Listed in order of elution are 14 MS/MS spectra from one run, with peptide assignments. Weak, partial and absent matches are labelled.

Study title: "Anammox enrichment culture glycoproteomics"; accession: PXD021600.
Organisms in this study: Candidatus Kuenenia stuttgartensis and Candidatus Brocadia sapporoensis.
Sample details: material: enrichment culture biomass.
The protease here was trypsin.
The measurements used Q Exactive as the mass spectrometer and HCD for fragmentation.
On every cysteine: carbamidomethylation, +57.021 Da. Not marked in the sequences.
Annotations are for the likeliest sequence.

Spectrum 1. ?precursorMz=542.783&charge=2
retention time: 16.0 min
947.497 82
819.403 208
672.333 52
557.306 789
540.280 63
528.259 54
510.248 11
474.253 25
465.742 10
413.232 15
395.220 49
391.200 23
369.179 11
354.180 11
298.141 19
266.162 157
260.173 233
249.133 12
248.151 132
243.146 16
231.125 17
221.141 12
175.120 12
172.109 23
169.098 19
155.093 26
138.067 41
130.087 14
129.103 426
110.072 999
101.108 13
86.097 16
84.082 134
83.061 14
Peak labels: 260.173 y2 | 557.306 y5 | 672.333 y6 | 819.403 y7 | 947.497 y8 | 474.253 y8++ | 266.162 b2 | 413.232 b3 | 528.259 b4 | 172.109 y1-NH3 | 243.146 y2-NH3 | 540.280 y5-NH3 | 465.742 y8-NH3++ | 248.151 b2-H2O | 249.133 b2-NH3 | 395.220 b3-H2O | 510.248 b4-H2O | 169.098 internal-PA | 298.141 internal-PAE | 369.179 internal-PAEA | 391.200 internal-KFD | 84.082 Imm-K-NH3 | 101.108 Imm-K | 110.072 Imm-H
What it could be:
* HKFDPAEAR[+14.0157] (likely)

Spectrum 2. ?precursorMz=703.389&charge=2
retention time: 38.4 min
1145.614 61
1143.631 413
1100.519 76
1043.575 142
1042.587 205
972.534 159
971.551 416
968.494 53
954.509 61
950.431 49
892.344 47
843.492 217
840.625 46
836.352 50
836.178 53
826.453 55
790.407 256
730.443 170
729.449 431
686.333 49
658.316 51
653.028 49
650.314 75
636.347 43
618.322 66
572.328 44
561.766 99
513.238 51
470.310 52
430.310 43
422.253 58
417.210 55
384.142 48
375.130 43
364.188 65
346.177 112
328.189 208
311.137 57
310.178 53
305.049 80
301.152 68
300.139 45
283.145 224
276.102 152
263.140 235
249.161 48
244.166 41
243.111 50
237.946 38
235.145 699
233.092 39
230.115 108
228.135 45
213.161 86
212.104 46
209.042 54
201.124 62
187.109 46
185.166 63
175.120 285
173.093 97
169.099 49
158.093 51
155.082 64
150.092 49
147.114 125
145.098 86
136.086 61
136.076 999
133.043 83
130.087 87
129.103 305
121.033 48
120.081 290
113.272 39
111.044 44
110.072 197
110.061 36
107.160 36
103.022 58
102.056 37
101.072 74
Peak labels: 175.120 y1 | 430.310 y3 | 729.449 y6 | 843.492 y7 | 422.253 y7++ | 971.551 y9 | 1042.587 y10 | 1143.631 y11 | 572.328 y11++ | 263.140 b2 | 364.188 b3 | 158.093 y1-NH3 | 346.177 b3-H2O | 417.210 b4-H2O | 235.145 a2 | 145.098 internal-TA-CO | 155.082 internal-TA-H2O | 173.093 internal-TA | 201.124 internal-VT | 212.104 internal-NP | 230.115 internal-TAG | 243.111 internal-GAN | 300.139 internal-PMA | 301.152 internal-TAGA | 136.076 Imm-Y
What it could be:
* YVTAGANPMALK[+14.0157]R (probable)
Molecular formula: C62H104N18O17S
Bond coverage: 7 of 12
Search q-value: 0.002

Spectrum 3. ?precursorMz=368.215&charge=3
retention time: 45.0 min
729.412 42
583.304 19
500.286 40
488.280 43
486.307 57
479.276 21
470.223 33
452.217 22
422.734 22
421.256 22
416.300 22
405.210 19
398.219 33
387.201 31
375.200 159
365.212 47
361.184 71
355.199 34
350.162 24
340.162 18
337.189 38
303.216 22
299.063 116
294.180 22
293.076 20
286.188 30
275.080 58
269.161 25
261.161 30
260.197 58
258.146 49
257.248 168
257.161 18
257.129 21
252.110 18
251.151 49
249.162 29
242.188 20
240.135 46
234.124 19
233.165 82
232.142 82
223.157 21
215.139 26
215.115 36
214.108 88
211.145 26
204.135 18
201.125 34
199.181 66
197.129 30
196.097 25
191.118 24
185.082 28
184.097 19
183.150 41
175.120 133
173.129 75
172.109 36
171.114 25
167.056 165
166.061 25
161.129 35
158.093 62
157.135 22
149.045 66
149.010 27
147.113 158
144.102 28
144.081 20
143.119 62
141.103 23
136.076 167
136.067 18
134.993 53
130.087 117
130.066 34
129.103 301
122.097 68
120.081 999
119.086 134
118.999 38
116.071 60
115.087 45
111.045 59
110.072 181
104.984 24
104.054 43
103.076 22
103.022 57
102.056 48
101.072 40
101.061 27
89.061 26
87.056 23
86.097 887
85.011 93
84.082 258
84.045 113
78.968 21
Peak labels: 175.120 y1 | 232.142 y2 | 375.200 y3 | 488.280 y4 | 258.146 b2 | 158.093 y1-NH3 | 215.115 y2-NH3 | 240.135 b2-H2O | 500.286 b4-H2O | 102.056 a1 | 486.307 internal-KIFP | 84.045 Imm-E-H2O | 84.082 Imm-K-NH3 | 86.097 Imm-L/I | 120.081 Imm-F
What it could be:
* EKIFPIE[+14.0157]GR (possible)

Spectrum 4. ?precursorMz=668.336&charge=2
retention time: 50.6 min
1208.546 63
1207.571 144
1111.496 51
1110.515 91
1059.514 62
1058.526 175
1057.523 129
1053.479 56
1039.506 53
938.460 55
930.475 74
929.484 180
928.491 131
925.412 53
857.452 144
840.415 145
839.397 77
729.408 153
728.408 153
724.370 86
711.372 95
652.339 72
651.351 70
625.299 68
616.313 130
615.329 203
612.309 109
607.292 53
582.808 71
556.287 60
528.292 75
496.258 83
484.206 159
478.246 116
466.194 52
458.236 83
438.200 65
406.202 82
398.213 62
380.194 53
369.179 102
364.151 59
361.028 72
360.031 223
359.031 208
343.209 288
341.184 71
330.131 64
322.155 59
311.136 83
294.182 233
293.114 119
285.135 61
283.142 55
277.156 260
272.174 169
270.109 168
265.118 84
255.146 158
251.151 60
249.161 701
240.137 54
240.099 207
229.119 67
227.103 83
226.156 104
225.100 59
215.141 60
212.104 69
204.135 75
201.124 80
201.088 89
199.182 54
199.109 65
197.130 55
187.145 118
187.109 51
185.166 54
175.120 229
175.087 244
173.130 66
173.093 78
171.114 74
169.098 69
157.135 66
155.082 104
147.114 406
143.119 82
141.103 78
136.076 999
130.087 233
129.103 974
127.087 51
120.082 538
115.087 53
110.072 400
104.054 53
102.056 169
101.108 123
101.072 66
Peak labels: 147.114 y1 | 294.182 y2 | 496.258 y3 | 625.299 y4 | 724.370 y5 | 839.397 y6 | 938.460 y7 | 1110.515 y9 | 1207.571 y10 | 226.156 b2 | 711.372 b7 | 840.415 b8 | 129.103 y1-H2O | 130.087 y1-NH3 | 277.156 y2-NH3 | 478.246 y3-H2O | 607.292 y4-H2O | 380.194 b4-H2O | 240.137 b5-H2O++ | 101.108 a1 | 270.109 internal-PGD | 330.131 internal-DVD | 369.179 internal-PGDV | 484.206 internal-PGDVD | 102.056 Imm-E | 120.082 Imm-F
What it could be:
* KPGDVDVEW[+15.9949]FK (probable)
Molecular formula: C62H90N14O19
Bond coverage: 9 of 10
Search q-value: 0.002

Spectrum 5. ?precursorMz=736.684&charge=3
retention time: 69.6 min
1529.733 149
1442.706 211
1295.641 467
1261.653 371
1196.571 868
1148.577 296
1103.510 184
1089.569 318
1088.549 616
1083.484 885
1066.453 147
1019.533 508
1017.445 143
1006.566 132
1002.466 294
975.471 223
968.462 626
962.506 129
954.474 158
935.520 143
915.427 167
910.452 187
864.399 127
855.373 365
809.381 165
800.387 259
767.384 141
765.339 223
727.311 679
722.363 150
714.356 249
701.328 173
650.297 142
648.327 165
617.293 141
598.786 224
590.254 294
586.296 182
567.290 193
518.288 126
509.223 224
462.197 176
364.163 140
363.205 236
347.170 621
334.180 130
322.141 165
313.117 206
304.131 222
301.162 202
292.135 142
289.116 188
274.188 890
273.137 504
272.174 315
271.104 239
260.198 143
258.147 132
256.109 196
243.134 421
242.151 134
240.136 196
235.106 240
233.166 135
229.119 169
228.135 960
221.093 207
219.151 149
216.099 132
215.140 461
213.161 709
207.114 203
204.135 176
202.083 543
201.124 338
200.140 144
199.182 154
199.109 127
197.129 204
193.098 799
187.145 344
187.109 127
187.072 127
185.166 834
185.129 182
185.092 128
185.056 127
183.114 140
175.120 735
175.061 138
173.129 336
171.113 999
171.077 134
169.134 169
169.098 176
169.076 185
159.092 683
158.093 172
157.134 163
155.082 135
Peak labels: 175.120 y1 | 347.170 y3 | 462.197 y4 | 590.254 y5 | 727.311 y6 | 364.163 y6++ | 855.373 y7 | 968.462 y8 | 1083.484 y9 | 1196.571 y10 | 598.786 y10++ | 1295.641 y11 | 648.327 y11++ | 1442.706 y12 | 1529.733 y13 | 171.113 b2 | 228.135 b3 | 158.093 y1-NH3 | 1066.453 y9-NH3 | 200.140 a3 | 271.104 internal-SNS-H2O | 289.116 internal-SNS | 304.131 internal-SSF-H2O | 322.141 internal-SSF | 334.180 internal-SFV
What it could be:
* VAGYSNSSFVIDLQHQDGS[+27.9949]R (probable)
Molecular formula: C94H142N28O34
Bond coverage: 14 of 19
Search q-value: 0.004

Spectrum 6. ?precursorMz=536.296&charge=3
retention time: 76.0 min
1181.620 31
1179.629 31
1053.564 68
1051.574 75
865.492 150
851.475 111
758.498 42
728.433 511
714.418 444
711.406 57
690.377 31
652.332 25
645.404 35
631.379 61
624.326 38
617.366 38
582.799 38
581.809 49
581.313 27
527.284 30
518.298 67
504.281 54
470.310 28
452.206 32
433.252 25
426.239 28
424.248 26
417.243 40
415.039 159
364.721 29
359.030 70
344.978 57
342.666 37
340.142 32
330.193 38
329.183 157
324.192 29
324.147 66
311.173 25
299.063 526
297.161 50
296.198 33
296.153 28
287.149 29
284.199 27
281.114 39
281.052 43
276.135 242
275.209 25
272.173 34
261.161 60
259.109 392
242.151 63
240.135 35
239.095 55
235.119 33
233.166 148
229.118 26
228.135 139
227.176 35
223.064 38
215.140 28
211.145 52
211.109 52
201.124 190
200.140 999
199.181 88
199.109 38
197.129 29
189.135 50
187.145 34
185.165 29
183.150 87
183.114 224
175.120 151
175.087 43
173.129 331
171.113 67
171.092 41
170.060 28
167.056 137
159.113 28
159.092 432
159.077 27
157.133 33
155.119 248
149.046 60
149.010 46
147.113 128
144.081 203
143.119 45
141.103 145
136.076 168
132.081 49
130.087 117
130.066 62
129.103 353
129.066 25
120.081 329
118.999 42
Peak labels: 175.120 y1 | 518.298 y4 | 631.379 y5 | 728.433 y6 | 364.721 y6++ | 865.492 y7 | 433.252 y7++ | 1051.574 y8 | 1179.629 y9 | 690.377 y11++ | 228.135 b2 | 711.406 y6-NH3 | 424.248 y7-H2O++ | 581.313 y9-H2O++ | 581.809 y9-NH3++ | 211.109 b2-NH3 | 297.161 b3-H2O | 200.140 a2 | 311.173 internal-SIQ-H2O | 329.183 internal-SIQ | 452.206 internal-QWH | 159.092 Imm-W
What it could be:
* NISIQWHPLSLE[+14.0157]R (possible)
* NISIQWHPLSLER[+14.0157] (unlikely)

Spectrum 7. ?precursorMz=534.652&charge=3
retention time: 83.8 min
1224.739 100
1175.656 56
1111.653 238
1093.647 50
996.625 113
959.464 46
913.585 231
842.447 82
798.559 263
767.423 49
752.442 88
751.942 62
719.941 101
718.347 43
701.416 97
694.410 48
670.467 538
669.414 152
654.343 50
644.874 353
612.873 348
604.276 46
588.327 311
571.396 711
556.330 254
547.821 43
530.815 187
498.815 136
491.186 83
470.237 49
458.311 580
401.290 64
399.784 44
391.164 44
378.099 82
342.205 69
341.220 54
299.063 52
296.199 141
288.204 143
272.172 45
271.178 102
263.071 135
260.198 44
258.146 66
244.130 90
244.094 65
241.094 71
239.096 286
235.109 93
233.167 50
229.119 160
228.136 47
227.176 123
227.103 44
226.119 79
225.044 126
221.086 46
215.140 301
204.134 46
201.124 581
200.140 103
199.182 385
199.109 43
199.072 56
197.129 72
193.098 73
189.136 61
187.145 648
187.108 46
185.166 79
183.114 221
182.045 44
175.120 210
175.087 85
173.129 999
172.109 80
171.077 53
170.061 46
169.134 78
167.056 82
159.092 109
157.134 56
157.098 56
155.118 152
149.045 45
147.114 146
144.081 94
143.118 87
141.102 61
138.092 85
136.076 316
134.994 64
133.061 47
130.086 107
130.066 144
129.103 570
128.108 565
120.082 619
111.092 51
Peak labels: 189.136 y1 | 288.204 y2 | 401.290 y3 | 458.311 y4 | 571.396 y5 | 670.467 y6 | 798.559 y7 | 399.784 y7++ | 913.585 y8 | 530.815 y9++ | 1175.656 y10 | 588.327 y10++ | 644.874 y11++ | 701.416 y12++ | 751.942 y13++ | 201.124 b2 | 172.109 y1-NH3 | 271.178 y2-NH3 | 996.625 y9-CH4SO | 498.815 y9-CH4SO++ | 1111.653 y10-CH4SO | 556.330 y10-CH4SO++ | 1224.739 y11-CH4SO | 612.873 y11-CH4SO++ | 669.414 y12-CH4SO++ | 719.941 y13-CH4SO++ | 183.114 b2-H2O | 296.199 b3-H2O | 173.129 a2 | 342.205 internal-ILD | 378.099 internal-DM[+15.9949]D | 391.164 internal-M[+15.9949]DK | 491.186 internal-LDM[+15.9949]D | 752.442 y13++ isotope
What it could be:
* VTILDM[+15.9949]DKVLGLVR[+14.0157] (probable)
Molecular formula: C71H128N18O21S
Bond coverage: 13 of 13
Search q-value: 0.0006

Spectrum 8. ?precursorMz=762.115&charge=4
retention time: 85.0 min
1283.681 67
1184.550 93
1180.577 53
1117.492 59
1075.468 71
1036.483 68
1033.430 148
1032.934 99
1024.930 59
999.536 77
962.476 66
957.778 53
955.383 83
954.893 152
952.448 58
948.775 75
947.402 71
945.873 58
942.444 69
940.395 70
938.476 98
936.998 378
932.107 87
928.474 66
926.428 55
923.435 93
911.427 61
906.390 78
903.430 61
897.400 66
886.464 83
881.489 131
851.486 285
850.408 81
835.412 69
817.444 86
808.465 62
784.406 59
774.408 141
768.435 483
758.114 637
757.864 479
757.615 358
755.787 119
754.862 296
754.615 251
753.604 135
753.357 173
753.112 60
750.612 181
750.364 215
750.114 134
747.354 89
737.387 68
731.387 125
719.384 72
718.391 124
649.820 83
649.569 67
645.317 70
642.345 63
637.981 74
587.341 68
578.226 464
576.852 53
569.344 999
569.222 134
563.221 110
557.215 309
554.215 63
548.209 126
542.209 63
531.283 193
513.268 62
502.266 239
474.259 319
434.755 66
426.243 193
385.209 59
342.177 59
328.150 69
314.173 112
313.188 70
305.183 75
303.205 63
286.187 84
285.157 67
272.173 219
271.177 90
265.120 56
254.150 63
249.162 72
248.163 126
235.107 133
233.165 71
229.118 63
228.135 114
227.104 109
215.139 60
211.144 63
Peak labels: 502.266 y4 | 434.755 y7++ | 569.344 y10++ | 768.435 y14++ | 881.489 y16++ | 737.387 y19+++ | 235.107 b2 | 578.226 b9++ | 755.787 b12++ | 954.893 b16++ | 1032.934 b18++ | 957.778 b25+++ | 851.486 y7-NH3 | 426.243 y7-NH3++ | 936.998 y17-H2O++ | 569.222 b9-H2O++ | 945.873 b16-H2O++ | 757.615 parent-H2O++++ | 757.864 parent-NH3++++ | 314.173 internal-VDV | 328.150 internal-PTE | 385.209 internal-DVGL | 758.114 parent-NH3++++ isotope | 1033.430 b18++ isotope
What it could be:
* SFSEAFEYREPEPSVDVGLPLRPTER and a calcium ion in place of two protons (+37.947 Da), position not fixed by the fragments (possible)

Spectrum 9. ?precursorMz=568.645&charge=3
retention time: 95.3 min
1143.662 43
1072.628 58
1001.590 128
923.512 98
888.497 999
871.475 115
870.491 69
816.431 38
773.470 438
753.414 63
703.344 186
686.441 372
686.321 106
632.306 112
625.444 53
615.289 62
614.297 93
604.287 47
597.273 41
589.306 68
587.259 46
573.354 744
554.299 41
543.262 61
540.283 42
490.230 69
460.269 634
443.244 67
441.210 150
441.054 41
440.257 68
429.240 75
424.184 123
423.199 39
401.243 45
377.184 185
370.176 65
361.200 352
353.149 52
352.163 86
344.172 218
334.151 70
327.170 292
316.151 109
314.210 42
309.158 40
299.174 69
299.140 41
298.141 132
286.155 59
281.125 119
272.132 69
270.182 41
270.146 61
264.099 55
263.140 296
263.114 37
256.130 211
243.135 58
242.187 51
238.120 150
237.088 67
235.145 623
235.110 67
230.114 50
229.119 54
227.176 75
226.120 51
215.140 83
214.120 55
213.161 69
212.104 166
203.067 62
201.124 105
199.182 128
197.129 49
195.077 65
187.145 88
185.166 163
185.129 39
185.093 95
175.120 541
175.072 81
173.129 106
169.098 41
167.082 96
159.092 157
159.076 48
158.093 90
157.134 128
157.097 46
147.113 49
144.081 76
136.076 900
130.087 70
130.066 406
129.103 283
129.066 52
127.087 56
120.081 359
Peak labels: 175.120 y1 | 361.200 y2 | 460.269 y3 | 573.354 y4 | 686.441 y5 | 773.470 y6 | 888.497 y7 | 1001.590 y8 | 1072.628 y9 | 1143.662 y10 | 263.140 b2 | 377.184 b3 | 632.306 b6 | 703.344 b7 | 816.431 b8 | 158.093 y1-NH3 | 344.172 y2-NH3 | 443.244 y3-NH3 | 870.491 y7-H2O | 871.475 y7-NH3 | 543.262 b5-H2O | 614.297 b6-H2O | 686.321 b7-NH3 | 235.145 a2 | 157.097 internal-PS-CO | 157.134 internal-AI-CO | 159.076 internal-SA | 167.082 internal-PS-H2O | 173.129 internal-SL-CO | 175.072 internal-N[+0.9840]S-CO | 185.093 internal-PS | 185.129 internal-AI | 185.166 internal-LV-CO | 199.182 internal-LL-CO | 201.124 internal-SL | 203.067 internal-N[+0.9840]S | 212.104 internal-NP | 213.161 internal-LV | 214.120 internal-VN | 227.176 internal-LL | 229.119 internal-IN[+0.9840] | 230.114 internal-SAA | 238.120 internal-PSA-H2O | 256.130 internal-PSA | 286.155 internal-VW | 298.141 internal-IN[+0.9840]S-H2O | 314.210 internal-SLL | 316.151 internal-IN[+0.9840]S | 327.170 internal-PSAA | 370.176 internal-NPSA | 429.240 internal-IN[+0.9840]SL | 136.076 Imm-Y | 159.092 Imm-W
What it could be:
* YVNPSAAIN[+0.9840]SLLVWR (confident)
Molecular formula: C79H122N20O22
Bond coverage: 12 of 14
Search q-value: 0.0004

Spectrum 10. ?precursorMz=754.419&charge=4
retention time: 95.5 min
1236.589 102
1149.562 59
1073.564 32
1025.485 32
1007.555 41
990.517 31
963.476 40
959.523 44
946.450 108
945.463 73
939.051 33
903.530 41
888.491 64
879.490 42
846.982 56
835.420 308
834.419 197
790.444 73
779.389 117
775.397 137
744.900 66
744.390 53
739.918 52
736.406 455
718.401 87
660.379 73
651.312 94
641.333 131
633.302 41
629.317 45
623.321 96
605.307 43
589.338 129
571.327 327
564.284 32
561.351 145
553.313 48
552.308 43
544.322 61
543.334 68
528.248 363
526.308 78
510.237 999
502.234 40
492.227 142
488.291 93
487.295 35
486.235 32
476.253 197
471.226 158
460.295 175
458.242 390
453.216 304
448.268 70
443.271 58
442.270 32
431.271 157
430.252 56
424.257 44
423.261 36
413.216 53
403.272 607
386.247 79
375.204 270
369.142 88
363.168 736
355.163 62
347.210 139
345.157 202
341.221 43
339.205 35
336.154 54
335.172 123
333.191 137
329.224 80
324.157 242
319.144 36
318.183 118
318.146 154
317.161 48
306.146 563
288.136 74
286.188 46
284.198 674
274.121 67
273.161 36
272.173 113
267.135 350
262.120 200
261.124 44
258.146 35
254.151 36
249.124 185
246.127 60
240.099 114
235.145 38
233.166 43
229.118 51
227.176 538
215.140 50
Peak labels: -
What it could be: no reliable match

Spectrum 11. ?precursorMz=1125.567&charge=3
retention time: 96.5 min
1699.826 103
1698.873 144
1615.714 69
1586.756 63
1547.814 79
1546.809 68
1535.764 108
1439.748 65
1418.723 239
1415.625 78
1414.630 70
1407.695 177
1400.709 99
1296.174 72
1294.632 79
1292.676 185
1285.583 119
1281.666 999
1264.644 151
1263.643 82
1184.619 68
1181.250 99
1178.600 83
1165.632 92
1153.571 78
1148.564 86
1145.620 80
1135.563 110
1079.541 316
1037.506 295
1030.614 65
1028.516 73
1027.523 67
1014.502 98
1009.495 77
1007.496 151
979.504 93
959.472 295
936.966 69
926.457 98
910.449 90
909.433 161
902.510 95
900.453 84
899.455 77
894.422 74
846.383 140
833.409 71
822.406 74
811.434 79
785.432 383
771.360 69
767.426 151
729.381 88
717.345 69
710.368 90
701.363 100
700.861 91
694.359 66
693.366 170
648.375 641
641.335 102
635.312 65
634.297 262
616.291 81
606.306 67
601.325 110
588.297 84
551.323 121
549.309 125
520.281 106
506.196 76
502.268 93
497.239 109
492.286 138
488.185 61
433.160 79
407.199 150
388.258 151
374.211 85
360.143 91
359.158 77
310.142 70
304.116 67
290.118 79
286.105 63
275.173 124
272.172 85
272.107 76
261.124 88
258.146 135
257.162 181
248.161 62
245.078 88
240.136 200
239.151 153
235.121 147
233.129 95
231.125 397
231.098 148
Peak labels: 275.173 y2 | 388.258 y3 | 551.323 y4 | 648.375 y5 | 785.432 y6 | 900.453 y7 | 1014.502 y8 | 1184.619 y10 | 1281.666 y11 | 641.335 y11++ | 1418.723 y12 | 1546.809 y13 | 1296.174 y22++ | 290.118 b3 | 506.196 b5 | 1285.583 b11 | 1414.630 b12 | 1294.632 b23++ | 257.162 y2-H2O | 258.146 y2-NH3 | 1263.643 y11-H2O | 1264.644 y11-NH3 | 1400.709 y12-H2O | 700.861 y12-H2O++ | 701.363 y12-NH3++ | 272.107 b3-H2O | 488.185 b5-H2O | 634.297 b11-H2O++ | 1037.506 b18-H2O++ | 286.105 internal-STD-H2O | 304.116 internal-STD | 374.211 internal-PYL | 433.160 internal-STDE | 497.239 internal-PAVND | 502.268 internal-PYLQ | 1415.625 b12 isotope | 1547.814 y13 isotope
What it could be:
* AMSTDEFFDKLEAEVLKHPAVNDHPYLQK isolated at M+2 (confident)
Molecular formula: C152H230N38O47S
Bond coverage: 16 of 28
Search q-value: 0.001

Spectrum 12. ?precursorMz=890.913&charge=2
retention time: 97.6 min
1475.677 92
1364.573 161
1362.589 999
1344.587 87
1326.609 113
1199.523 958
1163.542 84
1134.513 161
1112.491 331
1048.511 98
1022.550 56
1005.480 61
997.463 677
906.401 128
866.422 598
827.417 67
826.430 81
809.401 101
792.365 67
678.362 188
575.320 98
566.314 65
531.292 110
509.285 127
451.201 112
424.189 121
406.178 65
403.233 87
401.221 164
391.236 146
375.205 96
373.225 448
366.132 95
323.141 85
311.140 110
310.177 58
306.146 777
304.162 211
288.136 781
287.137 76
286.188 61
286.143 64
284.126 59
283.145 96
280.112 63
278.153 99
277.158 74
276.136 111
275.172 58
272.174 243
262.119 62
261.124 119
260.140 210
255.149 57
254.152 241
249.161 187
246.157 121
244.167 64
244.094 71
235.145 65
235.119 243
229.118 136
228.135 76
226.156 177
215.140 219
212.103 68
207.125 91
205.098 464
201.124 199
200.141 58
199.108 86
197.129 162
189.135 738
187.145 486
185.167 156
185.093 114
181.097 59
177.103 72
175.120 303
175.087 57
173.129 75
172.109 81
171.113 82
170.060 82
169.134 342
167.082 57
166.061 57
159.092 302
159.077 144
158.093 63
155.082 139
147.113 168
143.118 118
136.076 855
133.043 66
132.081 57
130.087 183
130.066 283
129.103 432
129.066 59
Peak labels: 189.135 y1 | 304.162 y2 | 403.233 y3 | 531.292 y4 | 678.362 y5 | 809.401 y6 | 866.422 y7 | 997.463 y8 | 1112.491 y9 | 1199.523 y10 | 1362.589 y11 | 1475.677 y12 | 205.098 b2 | 306.146 b3 | 172.109 y1-NH3 | 287.137 y2-NH3 | 1344.587 y11-H2O | 288.136 b3-H2O | 401.221 b4-H2O | 177.103 a2 | 278.153 a3 | 159.077 internal-GT | 187.145 internal-TI-CO | 197.129 internal-TI-H2O | 200.141 internal-QV-CO | 215.140 internal-TI | 228.135 internal-QV | 249.161 internal-IY-CO | 276.136 internal-FQ | 277.158 internal-IY | 366.132 internal-YSD | 375.205 internal-FQV | 136.076 Imm-Y
What it could be:
* FGTIYSDMGMFQVDR[+14.0157] (possible)
* FGTIYSDMGMFQVD[+14.0157]R (possible)

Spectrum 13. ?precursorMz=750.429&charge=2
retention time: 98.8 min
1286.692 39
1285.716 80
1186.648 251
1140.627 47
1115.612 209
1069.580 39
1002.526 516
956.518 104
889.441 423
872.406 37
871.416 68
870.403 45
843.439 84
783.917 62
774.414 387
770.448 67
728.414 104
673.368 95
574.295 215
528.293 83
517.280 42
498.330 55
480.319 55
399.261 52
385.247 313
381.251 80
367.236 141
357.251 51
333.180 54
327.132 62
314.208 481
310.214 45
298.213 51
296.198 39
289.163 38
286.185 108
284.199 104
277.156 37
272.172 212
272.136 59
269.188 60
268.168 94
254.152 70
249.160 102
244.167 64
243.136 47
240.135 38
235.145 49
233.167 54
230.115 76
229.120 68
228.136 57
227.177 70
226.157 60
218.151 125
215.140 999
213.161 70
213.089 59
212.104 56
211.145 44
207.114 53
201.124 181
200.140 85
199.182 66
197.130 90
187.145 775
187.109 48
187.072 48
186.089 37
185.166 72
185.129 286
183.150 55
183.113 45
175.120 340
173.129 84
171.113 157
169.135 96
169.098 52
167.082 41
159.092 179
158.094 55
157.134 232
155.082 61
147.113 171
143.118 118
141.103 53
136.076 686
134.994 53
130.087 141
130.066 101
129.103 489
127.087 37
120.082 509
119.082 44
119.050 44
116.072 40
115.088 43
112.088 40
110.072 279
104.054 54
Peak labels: 175.120 y1 | 289.163 y2 | 517.280 y4 | 574.295 y5 | 673.368 y6 | 774.414 y7 | 889.441 y8 | 1002.526 y9 | 1115.612 y10 | 1186.648 y11 | 1285.716 y12 | 215.140 b2 | 314.208 b3 | 385.247 b4 | 498.330 b5 | 158.094 y1-NH3 | 272.136 y2-NH3 | 197.130 b2-H2O | 296.198 b3-H2O | 367.236 b4-H2O | 480.319 b5-H2O | 187.145 a2 | 357.251 a4 | 143.118 internal-VA-CO | 157.134 internal-AI-CO | 171.113 internal-VA | 173.129 internal-TV-CO | 183.113 internal-TV-H2O | 185.129 internal-AI | 185.166 internal-LV-CO | 199.182 internal-IL-CO | 200.140 internal-IN-CO | 201.124 internal-TV | 213.161 internal-LV | 227.177 internal-IL | 228.136 internal-IN | 229.120 internal-LD | 284.199 internal-LVA | 298.213 internal-AIL | 112.088 Imm-R-NH3
What it could be:
* TLVAILDTVGS[+27.9949]INR (probable)
Molecular formula: C65H114N18O22
Bond coverage: 11 of 13
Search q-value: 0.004

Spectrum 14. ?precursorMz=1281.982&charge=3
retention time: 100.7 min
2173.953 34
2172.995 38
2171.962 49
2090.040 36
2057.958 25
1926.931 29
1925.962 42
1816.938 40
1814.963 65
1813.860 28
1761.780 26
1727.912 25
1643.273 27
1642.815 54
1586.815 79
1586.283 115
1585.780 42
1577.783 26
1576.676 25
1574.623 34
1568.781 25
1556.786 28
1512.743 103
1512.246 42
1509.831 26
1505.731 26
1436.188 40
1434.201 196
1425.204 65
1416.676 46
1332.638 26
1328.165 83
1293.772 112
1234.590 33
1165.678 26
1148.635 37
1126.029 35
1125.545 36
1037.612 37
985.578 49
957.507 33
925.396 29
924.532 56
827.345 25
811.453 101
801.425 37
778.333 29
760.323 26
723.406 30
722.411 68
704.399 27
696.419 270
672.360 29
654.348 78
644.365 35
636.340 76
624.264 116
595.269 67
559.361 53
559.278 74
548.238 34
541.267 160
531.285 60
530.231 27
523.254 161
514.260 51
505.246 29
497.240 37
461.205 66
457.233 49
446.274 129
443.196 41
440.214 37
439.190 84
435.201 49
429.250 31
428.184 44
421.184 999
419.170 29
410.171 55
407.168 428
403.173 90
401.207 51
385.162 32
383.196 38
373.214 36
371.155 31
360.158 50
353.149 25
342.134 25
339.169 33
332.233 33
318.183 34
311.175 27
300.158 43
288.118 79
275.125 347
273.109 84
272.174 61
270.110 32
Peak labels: 332.233 y3 | 446.274 y4 | 559.361 y5 | 696.419 y6 | 811.453 y7 | 924.532 y8 | 1037.612 y9 | 1165.678 y10 | 1293.772 y11 | 1509.831 y13 | 1727.912 y15 | 1814.963 y16 | 2090.040 y18 | 1328.165 y23++ | 1434.201 y25++ | 1512.246 y27++ | 1585.780 y28++ | 559.278 b6 | 672.360 b7 | 429.250 y4-NH3 | 1148.635 y10-NH3 | 1925.962 y17-NH3 | 1425.204 y25-H2O++ | 371.155 b4-H2O | 428.184 b5-H2O | 541.267 b6-H2O | 654.348 b7-H2O | 801.425 b8-H2O | 957.507 b10-H2O | 644.365 a7 | 270.110 internal-TEG-H2O | 288.118 internal-TEG | 300.158 internal-EGL | 318.183 internal-IFG | 360.158 internal-PDF | 401.207 internal-TEGL | 461.205 internal-PDFT | 548.238 internal-PDFTS | 1512.743 y27++ isotope | 1586.283 y28++ isotope
What it could be:
* GTTEGLIFGVPDFTSTEFQSSMTDKQIIDHINKGK isolated at M+2 (probable)
Molecular formula: C169H265N43O57S
Bond coverage: 18 of 34
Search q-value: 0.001